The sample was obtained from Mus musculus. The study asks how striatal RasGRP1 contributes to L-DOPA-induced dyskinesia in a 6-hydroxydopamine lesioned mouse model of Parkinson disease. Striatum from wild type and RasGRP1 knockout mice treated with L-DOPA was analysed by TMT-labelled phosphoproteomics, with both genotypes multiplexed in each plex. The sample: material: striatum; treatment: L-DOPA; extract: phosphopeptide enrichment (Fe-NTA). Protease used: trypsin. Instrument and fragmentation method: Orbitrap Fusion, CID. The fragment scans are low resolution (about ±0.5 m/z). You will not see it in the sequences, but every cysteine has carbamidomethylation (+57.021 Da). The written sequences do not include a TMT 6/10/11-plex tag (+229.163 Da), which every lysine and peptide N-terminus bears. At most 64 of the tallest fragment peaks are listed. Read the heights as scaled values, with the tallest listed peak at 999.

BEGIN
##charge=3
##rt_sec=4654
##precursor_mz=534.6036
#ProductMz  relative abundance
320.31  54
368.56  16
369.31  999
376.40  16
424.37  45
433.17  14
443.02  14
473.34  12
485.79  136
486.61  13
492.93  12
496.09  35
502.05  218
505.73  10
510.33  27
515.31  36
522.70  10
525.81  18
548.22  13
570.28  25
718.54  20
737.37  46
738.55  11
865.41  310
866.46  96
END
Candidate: GTENSFPS(ph)PK 99%
Matched intensity: 88% | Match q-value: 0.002 | Protein's organism: Mus musculus | Observed mass: 1600.789 Da
Ions assigned: 320.31 [y4-98(2+)]; 369.31 [y4(2+)]; 424.37 [b6-18(2+)]; 485.79 [y6(2+)]; 502.05 [prec-98(3+)]; 718.54 [b5]; 737.37 [y4]; 738.55 [y4+i]; 865.41 [b6]; 866.46 [b6+i]